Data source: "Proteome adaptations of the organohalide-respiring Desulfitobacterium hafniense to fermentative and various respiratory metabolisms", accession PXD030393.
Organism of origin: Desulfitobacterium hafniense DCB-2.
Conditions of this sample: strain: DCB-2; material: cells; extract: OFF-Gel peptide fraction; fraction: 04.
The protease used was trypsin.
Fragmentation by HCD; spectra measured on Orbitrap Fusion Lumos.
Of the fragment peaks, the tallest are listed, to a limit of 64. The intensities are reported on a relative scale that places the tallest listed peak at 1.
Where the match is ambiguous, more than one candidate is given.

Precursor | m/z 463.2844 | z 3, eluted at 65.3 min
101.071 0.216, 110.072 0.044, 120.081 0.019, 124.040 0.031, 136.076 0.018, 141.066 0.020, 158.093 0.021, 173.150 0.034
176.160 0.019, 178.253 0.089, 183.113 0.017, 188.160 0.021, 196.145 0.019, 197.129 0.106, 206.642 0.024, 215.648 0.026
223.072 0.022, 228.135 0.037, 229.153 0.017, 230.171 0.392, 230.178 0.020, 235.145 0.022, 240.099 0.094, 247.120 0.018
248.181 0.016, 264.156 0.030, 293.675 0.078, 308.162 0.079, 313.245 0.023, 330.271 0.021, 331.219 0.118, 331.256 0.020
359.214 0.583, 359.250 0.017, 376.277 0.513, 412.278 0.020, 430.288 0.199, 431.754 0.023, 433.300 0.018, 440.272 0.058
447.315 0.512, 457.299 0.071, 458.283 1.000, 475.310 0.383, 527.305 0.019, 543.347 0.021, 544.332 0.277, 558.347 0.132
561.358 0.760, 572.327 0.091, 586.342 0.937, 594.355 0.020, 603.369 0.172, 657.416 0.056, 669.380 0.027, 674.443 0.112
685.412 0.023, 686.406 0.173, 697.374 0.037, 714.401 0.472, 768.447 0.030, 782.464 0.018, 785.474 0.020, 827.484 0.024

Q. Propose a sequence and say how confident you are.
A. [TMT6plex]-EVQQLNAK[TMT6plex]
P(correct): 0.99
Also possible: nothing close

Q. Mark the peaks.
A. 101.071: imm Q; 215.648: y2-NH3^2; 228.135: internal VQ; 230.171: intact tag; 331.219: a1; 359.214: b1; 359.250: y1-NH3; 376.277: y1; 430.288: a2; 440.272: b2-H2O; 447.315: y2; 458.283: b2; 543.347: y3-H2O; 544.332: y3-NH3; 558.347: a3; 561.358: y3; 586.342: b3; 657.416: y4-NH3; 674.443: y4; 686.406: a4; 697.374: b4-NH3; 714.401: b4; 785.474: y5-NH3; 827.484: b5

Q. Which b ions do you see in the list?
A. b1, b2, b3, b4 and b5.

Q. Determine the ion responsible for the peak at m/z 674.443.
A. The identity of the m/z 674.443 peak is y4: the last 4 residues (LNAK), charge 1+.

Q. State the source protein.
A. Alanine--tRNA ligase (alaS, Q24UT2), residues 744 to 751.